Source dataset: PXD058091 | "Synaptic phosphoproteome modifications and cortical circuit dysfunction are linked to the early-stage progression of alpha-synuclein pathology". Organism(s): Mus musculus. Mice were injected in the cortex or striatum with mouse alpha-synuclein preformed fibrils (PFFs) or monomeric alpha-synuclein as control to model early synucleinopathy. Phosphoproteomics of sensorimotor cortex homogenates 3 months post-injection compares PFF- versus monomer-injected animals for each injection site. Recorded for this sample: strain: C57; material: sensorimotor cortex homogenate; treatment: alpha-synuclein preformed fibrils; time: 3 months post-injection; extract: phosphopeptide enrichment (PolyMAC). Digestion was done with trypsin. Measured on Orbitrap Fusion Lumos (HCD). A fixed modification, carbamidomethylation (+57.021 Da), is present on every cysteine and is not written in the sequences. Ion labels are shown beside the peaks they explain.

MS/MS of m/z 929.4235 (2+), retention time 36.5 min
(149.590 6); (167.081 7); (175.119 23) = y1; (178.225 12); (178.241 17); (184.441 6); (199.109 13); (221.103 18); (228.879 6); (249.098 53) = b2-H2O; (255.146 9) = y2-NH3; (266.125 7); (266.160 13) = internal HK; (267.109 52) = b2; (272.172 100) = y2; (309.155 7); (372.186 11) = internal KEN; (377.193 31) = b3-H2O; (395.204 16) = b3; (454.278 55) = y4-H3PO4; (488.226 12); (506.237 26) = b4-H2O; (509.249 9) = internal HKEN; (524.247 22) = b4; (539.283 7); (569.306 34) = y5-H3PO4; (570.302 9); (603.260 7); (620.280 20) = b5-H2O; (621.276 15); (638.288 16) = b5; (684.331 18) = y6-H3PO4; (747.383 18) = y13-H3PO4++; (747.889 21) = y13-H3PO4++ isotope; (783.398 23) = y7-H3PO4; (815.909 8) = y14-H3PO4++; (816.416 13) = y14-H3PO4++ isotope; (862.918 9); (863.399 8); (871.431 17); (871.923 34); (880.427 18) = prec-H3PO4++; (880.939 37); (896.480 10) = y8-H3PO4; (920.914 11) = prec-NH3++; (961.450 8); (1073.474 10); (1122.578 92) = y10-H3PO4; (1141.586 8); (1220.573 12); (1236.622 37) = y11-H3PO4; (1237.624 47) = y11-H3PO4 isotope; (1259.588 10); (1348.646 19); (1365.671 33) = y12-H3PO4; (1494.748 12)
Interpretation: EHKENPELVDDLS[+79.9663]PR
ID confidence: very strong, 99%
Mods: phosphorylation on S13
Formula: C75H121N22O31P
Mass error: +1.0 ppm
Matched intensity: 72%
Backbone bonds with an ion: 6 of 14
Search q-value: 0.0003
Organism: Mus musculus
Order not shown by the fragments: E1-H2, P6-S13